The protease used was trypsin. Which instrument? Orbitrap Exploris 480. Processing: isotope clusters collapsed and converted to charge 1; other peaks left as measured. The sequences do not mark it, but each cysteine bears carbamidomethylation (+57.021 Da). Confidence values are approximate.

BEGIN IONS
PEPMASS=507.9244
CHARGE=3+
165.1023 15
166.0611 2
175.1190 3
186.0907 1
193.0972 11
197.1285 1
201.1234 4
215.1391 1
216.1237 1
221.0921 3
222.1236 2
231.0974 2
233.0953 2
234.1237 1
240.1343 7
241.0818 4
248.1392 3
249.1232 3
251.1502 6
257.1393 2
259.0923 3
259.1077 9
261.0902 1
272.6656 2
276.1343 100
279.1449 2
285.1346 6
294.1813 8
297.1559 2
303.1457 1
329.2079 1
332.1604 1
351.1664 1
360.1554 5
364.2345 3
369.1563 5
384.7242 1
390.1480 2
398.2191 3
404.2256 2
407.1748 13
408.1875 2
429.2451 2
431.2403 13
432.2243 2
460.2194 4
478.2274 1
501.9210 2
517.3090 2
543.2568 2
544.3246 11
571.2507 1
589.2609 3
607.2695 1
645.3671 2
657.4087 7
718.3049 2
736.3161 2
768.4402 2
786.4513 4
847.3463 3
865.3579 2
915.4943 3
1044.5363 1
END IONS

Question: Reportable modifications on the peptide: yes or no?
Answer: Yes. On the peptide: deamidation on Q1.

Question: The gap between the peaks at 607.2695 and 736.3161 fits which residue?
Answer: That is a gap of 129.0466, so it matches glutamate (E) (residue mass 129.0426).

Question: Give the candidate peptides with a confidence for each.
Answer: Q[+0.9840]KGYEEEIIHFK, probability 99%

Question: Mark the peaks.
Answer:
- y3++, 216.12
- b2-H2O, 240.13
- y4++, 272.67
- y2, 294.18
- b3-H2O, 297.16
- y5++, 329.21
- int IIH, 364.23
- y6-H2O++, 384.72
- int IHF, 398.22
- y3, 431.24
- b4-H2O, 460.22
- b4, 478.23
- precursor-H2O+++, 501.92
- y4, 544.32
- b5-H2O, 589.26
- b5, 607.27
- y5, 657.41
- b6-H2O, 718.30
- b6, 736.32
- y6-H2O, 768.44
- y6, 786.45
- b7-H2O, 847.35
- b7, 865.36
- y7, 915.49
- y8, 1044.54

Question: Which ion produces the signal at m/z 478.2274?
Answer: What appears at m/z 478.2274 is b4, namely the first 4 residues (QKGY), charge 1+.

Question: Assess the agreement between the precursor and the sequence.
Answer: The deviation from the calculated m/z of 507.9243 is +0.2 ppm.

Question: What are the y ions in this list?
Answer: y2, y3, y4, y5, y6, y7 and y8.

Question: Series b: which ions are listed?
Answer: b4, b5, b6 and b7.